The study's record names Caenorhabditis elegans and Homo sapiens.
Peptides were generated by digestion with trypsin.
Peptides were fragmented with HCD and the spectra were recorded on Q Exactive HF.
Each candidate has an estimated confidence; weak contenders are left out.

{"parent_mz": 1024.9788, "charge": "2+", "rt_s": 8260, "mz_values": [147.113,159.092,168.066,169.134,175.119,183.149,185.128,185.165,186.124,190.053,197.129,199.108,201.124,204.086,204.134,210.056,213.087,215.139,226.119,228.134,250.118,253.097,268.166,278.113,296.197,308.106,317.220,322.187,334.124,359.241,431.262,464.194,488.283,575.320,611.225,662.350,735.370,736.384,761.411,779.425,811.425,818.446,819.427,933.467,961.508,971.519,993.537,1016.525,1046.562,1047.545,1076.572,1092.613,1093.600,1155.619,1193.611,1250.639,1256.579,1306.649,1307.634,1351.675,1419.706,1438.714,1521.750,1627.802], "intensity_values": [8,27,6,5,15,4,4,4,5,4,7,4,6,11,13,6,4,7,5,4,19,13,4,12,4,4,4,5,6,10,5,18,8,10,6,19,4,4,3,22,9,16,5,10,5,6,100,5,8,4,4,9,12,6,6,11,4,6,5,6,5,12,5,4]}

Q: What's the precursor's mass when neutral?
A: It comes to 2047.943 Da, via (m/z − 1.00728) × 2.

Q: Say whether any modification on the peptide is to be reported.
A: Yes. The peptide carries the following: oxidation on M4.

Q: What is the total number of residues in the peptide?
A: 20 residues in total.

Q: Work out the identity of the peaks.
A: 147.113 y1, 204.134 y2, 317.220 y3, 431.262 y5, 488.283 y6, 575.320 y7, 662.350 y8, 761.411 y9, 818.446 y10, 933.467 y11, 1046.562 y12, 1193.611 y13, 1250.639 y14, 1351.675 y15, 1438.714 y16, 278.113 b2, 464.194 b3, 611.225 b4, 186.124 y2-H2O, 1521.750 y17-CH4SO, 250.118 a2, 228.134 GGI internal, 159.092 imm(W)

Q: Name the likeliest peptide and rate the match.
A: NYWM(+15.99)STGFLDGVSSGGGIGK
Certainty: 99%

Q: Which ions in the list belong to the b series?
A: b2, b3 and b4.